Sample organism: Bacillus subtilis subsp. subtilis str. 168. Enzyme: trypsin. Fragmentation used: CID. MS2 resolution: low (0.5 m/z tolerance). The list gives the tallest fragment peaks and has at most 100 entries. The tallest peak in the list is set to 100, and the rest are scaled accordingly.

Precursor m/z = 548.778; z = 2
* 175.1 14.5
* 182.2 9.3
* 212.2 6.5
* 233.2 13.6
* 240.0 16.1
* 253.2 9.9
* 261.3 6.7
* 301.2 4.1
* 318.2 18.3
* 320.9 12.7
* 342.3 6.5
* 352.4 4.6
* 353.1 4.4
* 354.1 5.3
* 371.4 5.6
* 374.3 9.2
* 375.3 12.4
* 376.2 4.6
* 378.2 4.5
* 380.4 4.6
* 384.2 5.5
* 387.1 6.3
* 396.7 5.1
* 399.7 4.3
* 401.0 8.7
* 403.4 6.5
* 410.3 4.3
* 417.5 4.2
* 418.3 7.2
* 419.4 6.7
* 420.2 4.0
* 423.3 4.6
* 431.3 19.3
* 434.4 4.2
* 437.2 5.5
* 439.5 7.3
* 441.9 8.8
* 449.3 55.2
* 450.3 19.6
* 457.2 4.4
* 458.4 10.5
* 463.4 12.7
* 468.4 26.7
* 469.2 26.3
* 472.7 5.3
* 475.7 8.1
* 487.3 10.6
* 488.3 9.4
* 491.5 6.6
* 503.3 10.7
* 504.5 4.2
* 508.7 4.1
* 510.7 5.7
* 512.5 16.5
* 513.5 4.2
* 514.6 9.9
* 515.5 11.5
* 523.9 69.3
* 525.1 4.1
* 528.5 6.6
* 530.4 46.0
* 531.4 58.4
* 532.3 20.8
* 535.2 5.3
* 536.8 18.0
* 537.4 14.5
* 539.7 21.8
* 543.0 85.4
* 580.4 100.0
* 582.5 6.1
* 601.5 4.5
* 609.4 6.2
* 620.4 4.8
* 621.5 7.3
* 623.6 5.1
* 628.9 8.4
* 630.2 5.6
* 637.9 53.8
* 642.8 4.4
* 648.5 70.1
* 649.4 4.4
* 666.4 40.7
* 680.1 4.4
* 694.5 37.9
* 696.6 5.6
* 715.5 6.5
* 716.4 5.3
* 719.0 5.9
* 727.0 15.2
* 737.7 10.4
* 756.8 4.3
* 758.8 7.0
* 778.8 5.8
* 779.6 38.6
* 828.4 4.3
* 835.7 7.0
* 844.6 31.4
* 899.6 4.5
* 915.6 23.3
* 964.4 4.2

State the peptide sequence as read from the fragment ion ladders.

The precursor at m/z 548.778 with charge 2+ has a neutral mass of 1095.541 Da.

y series read C-terminus first; origin at water plus a proton (19.018):
y1 182.2: +163.2 = Y
y2 253.2: +71.0 = A
y3 352.4: +99.2 = V
y4 449.3: +96.9 = P
y5 609.4: +160.1 = C(+57.02)
y6 666.4: +57.0 = G
y7 779.6: +113.2 = L/I
Delta (MH+ - last y): 316.9 = possibly M + W

b series | from N-terminus | start H+ (1.007):
b? 318.2: +317.2 = possibly M + W
b? 431.3: +113.1 = L/I
b? 648.5: +217.2 = possibly C(+57.02) + G
b? 844.6: +196.1 = possibly P + V
b? 915.6: +71.0 = A
Going from the last b ion to the whole peptide (MH+ minus water): 162.9 = Y

These steps get as far as <gap 317.2>LGC[Carbamidomethyl]PVAY, leaving the gaps open. Mass does not tell L from I, so L stands for either.

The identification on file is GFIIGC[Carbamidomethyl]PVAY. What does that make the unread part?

317.2 = GFI (calculated 317.174)
The peptide's calculated mass is 1095.542 Da.

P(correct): 99%
Peaks accounted for: 182.2: y1; 253.2: y2; 352.4: y3; 449.3: y4; 609.4: y5; 666.4: y6; 779.6: y7; 318.2: b3; 431.3: b4; 648.5: b6; 844.6: b8; 915.6: b9; 403.4: a4; 539.7: p-18^2; 450.3: y4 isotope; 649.4: b6 isotope